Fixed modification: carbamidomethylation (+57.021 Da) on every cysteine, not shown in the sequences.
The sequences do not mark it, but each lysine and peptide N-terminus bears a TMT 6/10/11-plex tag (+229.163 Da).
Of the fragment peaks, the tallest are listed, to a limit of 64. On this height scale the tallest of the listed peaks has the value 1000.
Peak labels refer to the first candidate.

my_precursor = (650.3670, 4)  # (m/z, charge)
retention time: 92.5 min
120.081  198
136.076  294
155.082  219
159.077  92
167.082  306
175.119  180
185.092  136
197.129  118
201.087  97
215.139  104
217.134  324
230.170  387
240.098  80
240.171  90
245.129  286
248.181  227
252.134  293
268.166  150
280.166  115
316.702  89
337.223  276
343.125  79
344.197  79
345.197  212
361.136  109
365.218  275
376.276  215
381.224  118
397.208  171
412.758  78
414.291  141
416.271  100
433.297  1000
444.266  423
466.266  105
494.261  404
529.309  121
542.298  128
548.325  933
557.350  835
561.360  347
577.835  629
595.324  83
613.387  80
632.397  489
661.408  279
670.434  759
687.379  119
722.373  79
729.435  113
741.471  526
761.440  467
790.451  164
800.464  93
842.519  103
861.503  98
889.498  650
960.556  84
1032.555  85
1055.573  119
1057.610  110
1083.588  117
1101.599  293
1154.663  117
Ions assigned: y1 +K at 376.28; y2 +G at 433.30; y3 +D at 548.33; y4 +I at 661.41; y5 +E at 790.45; y7 +GI at 960.56; y8 +P at 1057.61; y8++ at 529.31; y9 +P at 1154.66; y9++ at 577.84; b1 +D at 345.20; b2 +V at 444.27; b3 +I at 557.35; b4 +L at 670.43; b5 +A at 741.47; b6 +T at 842.52; b9 +GSD at 1101.60; b9-H2O at 1083.59; a2 at 416.27; PG internal at 155.08; TG internal at 159.08; VP internal at 197.13; PF-CO internal at 217.13; PF internal at 245.13; PPG internal at 252.13; PGI internal at 268.17; PFV internal at 344.20; TGSD internal at 361.14; PPGI internal at 365.22; PGIE internal at 397.21; PPGIE internal at 494.26; PFVPPG internal at 595.32; Imm-F at 120.08; cleaved tag at 230.17
Interpretation: DVILATGSDPFVPPGIEIDGK
Assignment confidence: high, 99%
Formula: C113[13C]8H194N24[15N]2O36
Calculated monoisotopic mass: 2597.4358 Da
Bonds covered: 15 of 20
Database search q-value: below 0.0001
Neutral mass: 2597.439 Da
Order taken from the database: G7-D9, P10-V12, G15-I16

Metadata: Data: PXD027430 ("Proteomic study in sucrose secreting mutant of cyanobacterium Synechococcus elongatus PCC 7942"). The material is from Synechococcus elongatus PCC 7942 = FACHB-805. The peptides come from proteins digested with trypsin. Run on Q Exactive HF.